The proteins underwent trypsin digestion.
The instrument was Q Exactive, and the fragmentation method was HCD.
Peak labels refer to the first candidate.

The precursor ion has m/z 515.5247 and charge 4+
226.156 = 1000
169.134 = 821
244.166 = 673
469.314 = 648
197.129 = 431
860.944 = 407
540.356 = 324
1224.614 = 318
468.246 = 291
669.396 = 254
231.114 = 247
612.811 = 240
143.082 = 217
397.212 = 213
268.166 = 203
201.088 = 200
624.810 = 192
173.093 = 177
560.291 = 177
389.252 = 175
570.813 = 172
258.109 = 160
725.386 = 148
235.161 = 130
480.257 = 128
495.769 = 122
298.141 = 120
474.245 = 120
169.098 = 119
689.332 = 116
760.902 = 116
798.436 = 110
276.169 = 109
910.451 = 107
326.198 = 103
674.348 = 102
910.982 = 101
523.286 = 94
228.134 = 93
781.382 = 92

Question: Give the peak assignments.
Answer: b2 143.08, y2-H2O 226.16, y4 2+ 235.16, y2 244.17, int(APV) 268.17, int(EAP) 298.14, y6-H2O 2+ 326.20, int(PVAE) 397.21, int(PVAEA) 468.25, y4 469.31, int(PKPAE) 523.29, y5 540.36, y11 2+ 612.81, y6 669.40, y13 2+ 725.39, y14 2+ 760.90, y7 798.44, y16 2+ 860.94, y8-NH3 910.45, y11 1224.61

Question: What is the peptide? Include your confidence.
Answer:
* AAPVAEAPKPAEEEEAPKPK (0.99)

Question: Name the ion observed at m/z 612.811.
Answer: It is y11 2+ at m/z 612.811: the last 11 residues (PAEEEEAPKPK), charge 2+.

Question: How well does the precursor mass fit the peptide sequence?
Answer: Referenced to the computed m/z of 515.5231, the error is +3.1 ppm.